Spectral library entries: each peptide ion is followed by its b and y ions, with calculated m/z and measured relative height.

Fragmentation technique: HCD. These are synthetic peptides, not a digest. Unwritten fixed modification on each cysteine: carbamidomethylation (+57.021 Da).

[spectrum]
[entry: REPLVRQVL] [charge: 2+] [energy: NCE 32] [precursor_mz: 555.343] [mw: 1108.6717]
824.535;100[y7] 286.151;40[b2]
376.232;40[b6++] 595.356;40[b5]
440.262;20[b7++] 496.288;20[b4]
953.578;20[y8]

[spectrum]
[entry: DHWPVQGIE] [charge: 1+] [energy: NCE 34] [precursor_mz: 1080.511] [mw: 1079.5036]
253.093;100[b2] 439.172;67[b3]
642.346;22[y6] 446.225;13[y4]
148.060;7[y1] 536.225;7[b4]
635.294;5[b5] 828.425;5[y7]
261.145;3[y2] 763.352;2[b6]

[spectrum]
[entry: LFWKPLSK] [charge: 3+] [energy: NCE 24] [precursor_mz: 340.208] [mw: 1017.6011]
453.266;100[y7++] 444.282;86[y4]
379.732;64[y6++] 572.377;48[y5]
234.145;18[y2] 758.456;14[y6]
147.113;10[y1] 261.160;8[b2]
222.644;5[y4++] 347.229;5[y3]
286.692;3[y5++] 672.387;2[b5]

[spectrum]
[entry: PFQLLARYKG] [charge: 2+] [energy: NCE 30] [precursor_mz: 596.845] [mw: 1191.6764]
948.562;100[y8] 373.187;84[b3]
820.504;75[y7] 707.420;73[y6]
245.128;66[b2] 594.336;60[y5]
548.319;36[y9++] 1095.631;36[y9]
486.271;30[b4] 559.329;25[b9++]
474.785;15[y8++] 599.355;11[b5]
204.134;10[y2] 826.493;9[b7]
523.299;8[y4] 989.557;8[b8]
367.198;7[y3]

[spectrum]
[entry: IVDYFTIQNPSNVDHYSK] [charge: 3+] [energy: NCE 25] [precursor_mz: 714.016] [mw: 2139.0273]
964.445;100[y16++] 213.160;39[b2]
825.400;35[y14++] 1046.490;31[y9]
328.187;25[b3] 751.865;24[y13++]
906.931;17[y15++] 1013.979;17[y17++]
1160.533;15[y10] 1288.592;10[y11]
701.341;9[y12++] 523.749;8[y9++]
644.799;8[y11++] 234.145;5[y2]
397.208;5[y3] 534.267;5[y4]
580.770;5[y10++] 649.294;5[y5]
491.250;4[b4] 862.405;4[y7]
739.366;3[b6] 748.362;3[y6]
949.437;3[y8] 147.113;2[y1]
638.318;2[b5] 1401.676;2[y12]
1502.723;2[y13]

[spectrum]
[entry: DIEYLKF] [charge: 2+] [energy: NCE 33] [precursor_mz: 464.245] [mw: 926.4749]
294.181;100[y2] 166.086;68[y1]
699.371;50[y5] 229.118;44[b2]
570.329;24[y4] 407.265;22[y3]
358.161;20[b3] 521.224;3[b4]
762.403;2[b6] 406.731;1[y6++]
634.308;1[b5]

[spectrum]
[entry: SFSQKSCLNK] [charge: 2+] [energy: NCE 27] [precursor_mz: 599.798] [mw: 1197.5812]
482.748;100[y8++] 235.108;47[b2]
621.302;46[y5] 749.397;35[y6]
261.156;24[y2] 147.113;19[y1]
556.282;18[y9++] 877.456;18[y7]
938.440;17[b8] 322.140;11[b3]
534.270;11[y4] 1052.483;11[b9]
439.232;7[y7++] 450.198;7[b4]
578.293;7[b5] 825.356;6[b7]
374.240;5[y3] 665.325;5[b6]
526.745;2[b9++]

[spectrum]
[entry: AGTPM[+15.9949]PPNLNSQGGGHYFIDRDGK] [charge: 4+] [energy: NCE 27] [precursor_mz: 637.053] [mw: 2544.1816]
691.336;100[y19+++] 661.318;85[y12++]
768.863;62[y14++] 825.885;39[y15++]
474.202;29[b5] 632.807;26[y11++]
725.347;26[y13++] 204.134;17[y2]
772.699;17[y21+++] 230.114;16[b3]
782.350;16[b8] 1036.501;16[y19++]
850.442;14[y7] 147.113;13[y1]
512.911;7[y14+++] 604.296;7[y10++]
882.427;7[y16++] 129.066;6[b2]
475.262;6[y4] 550.925;6[y15+++]
590.289;6[y5] 658.985;6[y18+++]
806.382;6[y22+++] 895.434;6[b9]
159.092;4[y4+++] 327.166;4[b4]
987.974;4[y18++]

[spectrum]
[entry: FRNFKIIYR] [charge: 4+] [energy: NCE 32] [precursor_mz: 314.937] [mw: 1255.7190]
338.182;100[y2] 175.119;92[y1]
451.266;42[y3] 693.383;30[b5]
418.220;27[b3] 565.288;23[b4]
304.177;21[b2] 564.350;19[y4]
403.737;16[b6++]

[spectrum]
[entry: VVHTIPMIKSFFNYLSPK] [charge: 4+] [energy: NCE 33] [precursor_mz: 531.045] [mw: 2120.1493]
331.198;100[y3] 244.166;87[y2]
444.282;48[y4] 550.335;48[b5]
437.251;39[b4] 147.113;38[y1]
607.345;37[y5] 891.512;24[b8]
336.203;22[b3] 778.428;19[b7]
324.197;17[b6++] 524.615;16[y13+++]
786.418;16[y13++] 1102.557;12[y9]
721.388;11[y6] 389.718;10[b7++]
615.830;9[y10++] 672.372;8[y11++]

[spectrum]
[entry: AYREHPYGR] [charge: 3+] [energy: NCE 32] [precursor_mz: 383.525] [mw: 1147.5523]
315.161;100[y5++] 395.204;100[y3]
492.257;95[y4] 246.632;46[y4++]
629.315;44[y5] 657.310;35[b5]
232.140;21[y2] 520.251;18[b4]
391.209;16[b3] 175.119;15[y1]
539.265;9[y8++] 329.159;7[b5++]
457.733;4[y7++]